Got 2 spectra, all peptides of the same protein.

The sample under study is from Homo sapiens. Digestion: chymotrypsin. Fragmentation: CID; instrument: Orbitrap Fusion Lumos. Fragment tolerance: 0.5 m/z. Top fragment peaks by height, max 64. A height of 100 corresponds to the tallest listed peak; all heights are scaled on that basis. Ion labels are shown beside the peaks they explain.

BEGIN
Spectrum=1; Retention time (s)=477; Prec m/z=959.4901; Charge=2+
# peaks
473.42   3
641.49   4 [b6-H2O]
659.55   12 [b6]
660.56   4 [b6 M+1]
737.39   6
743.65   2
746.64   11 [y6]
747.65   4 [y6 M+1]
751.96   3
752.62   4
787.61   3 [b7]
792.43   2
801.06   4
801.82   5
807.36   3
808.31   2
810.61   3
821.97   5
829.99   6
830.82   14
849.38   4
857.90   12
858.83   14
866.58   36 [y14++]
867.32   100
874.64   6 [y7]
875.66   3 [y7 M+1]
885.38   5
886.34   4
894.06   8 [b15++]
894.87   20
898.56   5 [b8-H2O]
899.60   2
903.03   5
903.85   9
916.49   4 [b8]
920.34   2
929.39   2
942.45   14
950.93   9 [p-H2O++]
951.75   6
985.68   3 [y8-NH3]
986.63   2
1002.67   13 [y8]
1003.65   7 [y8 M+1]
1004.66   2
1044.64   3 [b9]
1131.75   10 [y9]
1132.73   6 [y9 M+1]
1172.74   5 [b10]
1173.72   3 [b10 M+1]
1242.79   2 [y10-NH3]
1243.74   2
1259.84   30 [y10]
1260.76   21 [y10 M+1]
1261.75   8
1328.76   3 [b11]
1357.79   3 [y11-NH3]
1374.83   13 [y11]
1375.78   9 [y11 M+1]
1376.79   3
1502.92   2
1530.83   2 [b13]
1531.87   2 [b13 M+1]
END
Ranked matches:
1. ADTQKDKEQKRMAQQL (confidence 99%)

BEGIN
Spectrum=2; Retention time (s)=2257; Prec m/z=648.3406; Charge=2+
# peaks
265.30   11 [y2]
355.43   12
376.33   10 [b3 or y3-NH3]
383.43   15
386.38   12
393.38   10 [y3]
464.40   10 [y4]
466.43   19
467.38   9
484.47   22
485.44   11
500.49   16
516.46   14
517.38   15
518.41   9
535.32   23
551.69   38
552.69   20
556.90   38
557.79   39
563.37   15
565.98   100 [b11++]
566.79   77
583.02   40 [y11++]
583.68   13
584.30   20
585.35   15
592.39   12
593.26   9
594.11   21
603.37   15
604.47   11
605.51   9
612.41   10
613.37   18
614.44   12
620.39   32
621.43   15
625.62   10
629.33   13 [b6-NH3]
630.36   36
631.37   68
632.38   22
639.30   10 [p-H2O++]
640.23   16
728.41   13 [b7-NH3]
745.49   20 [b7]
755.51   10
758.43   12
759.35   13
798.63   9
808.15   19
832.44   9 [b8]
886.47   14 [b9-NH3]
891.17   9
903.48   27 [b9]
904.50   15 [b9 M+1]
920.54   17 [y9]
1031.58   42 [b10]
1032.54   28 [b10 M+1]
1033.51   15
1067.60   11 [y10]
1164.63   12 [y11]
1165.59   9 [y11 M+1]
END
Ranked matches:
1. MPFGNVVSAKVF (confidence 99%)

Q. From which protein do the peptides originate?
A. CUGBP Elav-like family member 1 (CELF1, Q92879).

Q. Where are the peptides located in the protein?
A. ADTQKDKEQKRMAQQL (186-201), MPFGNVVSAKVF (422-433).

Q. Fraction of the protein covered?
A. 6% (28 of 486 residues).